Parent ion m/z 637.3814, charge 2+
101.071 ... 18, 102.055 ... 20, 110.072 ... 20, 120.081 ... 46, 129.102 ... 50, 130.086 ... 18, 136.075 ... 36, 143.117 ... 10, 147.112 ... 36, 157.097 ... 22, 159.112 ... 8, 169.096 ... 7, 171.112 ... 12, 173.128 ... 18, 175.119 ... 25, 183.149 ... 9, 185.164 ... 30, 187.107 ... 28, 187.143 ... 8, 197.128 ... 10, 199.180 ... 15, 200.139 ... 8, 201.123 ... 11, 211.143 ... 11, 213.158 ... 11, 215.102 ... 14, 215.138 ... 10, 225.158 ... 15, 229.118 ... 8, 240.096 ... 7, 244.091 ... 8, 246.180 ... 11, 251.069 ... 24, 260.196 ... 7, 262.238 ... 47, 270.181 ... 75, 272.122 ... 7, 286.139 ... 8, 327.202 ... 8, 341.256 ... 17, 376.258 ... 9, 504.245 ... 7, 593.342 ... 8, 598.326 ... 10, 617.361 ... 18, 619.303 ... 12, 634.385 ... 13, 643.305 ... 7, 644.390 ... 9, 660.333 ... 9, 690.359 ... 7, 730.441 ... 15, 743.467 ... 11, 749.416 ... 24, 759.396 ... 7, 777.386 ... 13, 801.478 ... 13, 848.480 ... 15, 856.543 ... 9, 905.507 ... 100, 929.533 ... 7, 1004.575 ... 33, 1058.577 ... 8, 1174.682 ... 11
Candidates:
1. VGLVGVDQFLVK (very strong, 99%)
Precursor mass error: +3.2 ppm; Share of listed intensity explained: 57%; Backbone bonds with an ion: 9 of 11; Precursor neutral mass: 1272.748 Da; Cleavage: one end was not made by the enzyme; Residues whose order the peaks leave open: Q8-L10
Assigned peaks: 147.112 = y1+ | 246.180 = y2+ | 634.385 = y5+ | 749.416 = y6+ | 848.480 = y7+ | 905.507 = y8+ | 1004.575 = y9+ | 1174.682 = y11+ | 157.097 = b2+ | 270.181 = b3+ | 130.086 = y1-NH3+ | 341.256 = y3-H2O+ | 617.361 = y5-NH3+ | 129.102 = a2+ | 143.117 = int GL-CO | 171.112 = int GL | 185.164 = int LV-CO | 187.107 = int VD-CO | 213.158 = int LV | 215.102 = int VD | 244.091 = int DQ | 272.122 = int GVD | 327.202 = int GLVG | 504.245 = int DQFL | 101.071 = imm Q | 120.081 = imm F

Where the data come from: The sample was sourced from Homo sapiens. The study searches for proteins that bind cFeimin in human skeletal muscle cells. Flag-tagged cFeimin was overexpressed by adenoviral infection in HSkMC cells, pulled down with anti-Flag beads after 48 h of differentiation, and two SDS-PAGE gel regions were analysed by mass spectrometry. Conditions of this sample: strain: HSkMC; material: skeletal muscle cells; genotype: overexpression of Flag-tagged cFeimin; treatment: adenoviral infection; bait Flag-cFeimin; time: 48 h differentiation; extract: anti-Flag (DYKDDDK) agarose pull-down; fraction: gel region 75-150 kDa. Cleaved with trypsin. Instrument: Orbitrap Fusion; fragmentation: HCD.